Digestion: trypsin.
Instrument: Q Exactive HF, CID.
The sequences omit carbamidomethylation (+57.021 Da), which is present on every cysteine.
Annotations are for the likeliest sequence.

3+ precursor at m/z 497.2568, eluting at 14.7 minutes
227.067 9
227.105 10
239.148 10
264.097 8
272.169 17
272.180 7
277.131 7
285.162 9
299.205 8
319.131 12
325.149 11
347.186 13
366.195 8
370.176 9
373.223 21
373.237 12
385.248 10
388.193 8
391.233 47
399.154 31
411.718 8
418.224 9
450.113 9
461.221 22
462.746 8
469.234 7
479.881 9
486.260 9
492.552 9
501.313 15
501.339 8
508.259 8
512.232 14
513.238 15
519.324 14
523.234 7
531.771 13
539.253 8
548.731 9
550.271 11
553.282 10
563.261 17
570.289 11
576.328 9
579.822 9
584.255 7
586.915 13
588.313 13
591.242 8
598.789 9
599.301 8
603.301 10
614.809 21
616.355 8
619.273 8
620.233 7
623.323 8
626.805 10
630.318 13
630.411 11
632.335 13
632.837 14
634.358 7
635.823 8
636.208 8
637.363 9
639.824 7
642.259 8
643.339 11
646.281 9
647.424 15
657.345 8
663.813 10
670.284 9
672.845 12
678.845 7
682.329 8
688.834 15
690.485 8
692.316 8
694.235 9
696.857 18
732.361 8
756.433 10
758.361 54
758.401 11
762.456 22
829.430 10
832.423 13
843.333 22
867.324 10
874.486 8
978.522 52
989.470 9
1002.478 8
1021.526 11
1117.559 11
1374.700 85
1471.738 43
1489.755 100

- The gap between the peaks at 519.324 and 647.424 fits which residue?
  Here the gap is 128.100, a match for lysine (K) with its residue mass of 128.095.

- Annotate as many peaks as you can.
  y3 +PFK: 391.233
y4 +K: 519.324
y5 +K: 647.424
y6 +D: 762.456
y8 +SE: 978.522
y11^2 +DGL: 632.335
y12^2 +E: 696.857
b2 +PE: 227.105
b4 +DG: 399.154
b5 +L: 512.232
b8 +SED: 843.333
b10^2 +KK: 550.271
b11^2 +P: 598.789
y3-H2O: 373.223
y11-H2O^2: 623.323
y12-H2O: 1374.700
b12-NH3^2: 663.813
precursor: 1489.755
y11^2 13C: 632.837

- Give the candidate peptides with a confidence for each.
  #1 PEDGLSEDKKPFK, probability 0.99

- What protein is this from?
  Caldesmon 1 (Cald1, E9QA15), residues 599 to 611.

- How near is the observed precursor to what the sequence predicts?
  Calculated m/z: 497.2560; error: +1.7 ppm.

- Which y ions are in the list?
  y3, y4, y5, y6, y8, y11 and y12.